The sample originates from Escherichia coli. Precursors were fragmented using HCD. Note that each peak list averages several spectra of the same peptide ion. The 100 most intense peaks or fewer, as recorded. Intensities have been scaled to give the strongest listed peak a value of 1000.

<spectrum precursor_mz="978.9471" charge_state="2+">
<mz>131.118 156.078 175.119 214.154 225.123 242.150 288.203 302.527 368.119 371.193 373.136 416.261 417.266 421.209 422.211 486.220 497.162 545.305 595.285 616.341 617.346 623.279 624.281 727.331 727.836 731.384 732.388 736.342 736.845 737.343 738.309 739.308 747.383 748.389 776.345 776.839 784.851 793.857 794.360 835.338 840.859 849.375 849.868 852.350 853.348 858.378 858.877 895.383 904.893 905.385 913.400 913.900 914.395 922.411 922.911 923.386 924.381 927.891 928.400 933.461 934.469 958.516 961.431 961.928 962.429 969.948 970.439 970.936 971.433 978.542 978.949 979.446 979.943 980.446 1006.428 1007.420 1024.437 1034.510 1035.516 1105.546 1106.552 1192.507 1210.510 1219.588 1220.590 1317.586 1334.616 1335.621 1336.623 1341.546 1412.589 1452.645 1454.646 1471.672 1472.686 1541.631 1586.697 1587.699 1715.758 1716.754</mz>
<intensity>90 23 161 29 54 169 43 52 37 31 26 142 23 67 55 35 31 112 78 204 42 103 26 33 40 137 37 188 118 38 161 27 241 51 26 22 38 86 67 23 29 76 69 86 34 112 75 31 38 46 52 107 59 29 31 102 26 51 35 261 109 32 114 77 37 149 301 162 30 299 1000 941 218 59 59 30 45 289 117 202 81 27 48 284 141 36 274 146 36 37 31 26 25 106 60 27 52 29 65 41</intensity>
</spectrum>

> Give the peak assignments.
mz,ion
175.12,y1
288.20,y2
416.26,y3
545.31,y4
616.34,y5
747.38,y6
933.46,y7
1034.51,y8
1105.55,y9
1219.59,y10
1334.62,y11
1471.67,y12
736.34,y12++
1586.70,y13
793.86,y13++
1715.76,y14
858.38,y14++
922.41,y15++
242.15,b2
371.19,b3
486.22,b4
623.28,b5
738.31,b6
852.35,b7
923.39,b8
1024.44,b9
1210.51,b10
1341.55,b11
1412.59,b12
1541.63,b13
1317.59,y11-NH3
1454.65,y12-NH3
727.33,y12-H2O++
727.84,y12-NH3++
784.85,y13-H2O++
849.38,y14-H2O++
913.40,y15-H2O++
913.90,y15-NH3++
225.12,b2-NH3
1006.43,b9-H2O
1192.51,b10-H2O
214.15,a2
595.29,a5
895.38,a8
969.95,parent-H2O++
970.44,parent-NH3++
978.95,parent++
368.12,int(DHD)
373.14,int(QED)
497.16,int(EDHD)
417.27,y3 13C
617.35,y5 13C
624.28,b5 13C
736.85,y12++ 13C
737.34,y12++ 13C2
739.31,b6 13C
748.39,y6 13C
794.36,y13++ 13C
849.87,y14-H2O++ 13C
853.35,b7 13C
858.88,y14++ 13C
914.40,y15-NH3++ 13C
922.91,y15++ 13C
924.38,b8 13C
934.47,y7 13C
970.94,parent-NH3++ 13C
971.43,parent-NH3++ 13C2
979.45,parent++ 13C
979.94,parent++ 13C2
980.45,parent++ 13C3
1007.42,b9-H2O 13C
1035.52,y8 13C
1106.55,y9 13C
1220.59,y10 13C
1335.62,y11 13C
1336.62,y11 13C2
1472.69,y12 13C
1587.70,y13 13C
1716.75,y14 13C

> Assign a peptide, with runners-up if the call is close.
1. LQEDHDNATWMAEQLR, very high

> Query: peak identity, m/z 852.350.
m/z 852.350 is identified as b7, representing the first 7 residues (LQEDHDN), charge 1+.

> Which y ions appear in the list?
y1, y2, y3, y4, y5, y6, y7, y8, y9, y10, y11, y12, y13, y14 and y15.

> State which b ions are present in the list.
b2, b3, b4, b5, b6, b7, b8, b9, b10, b11, b12 and b13.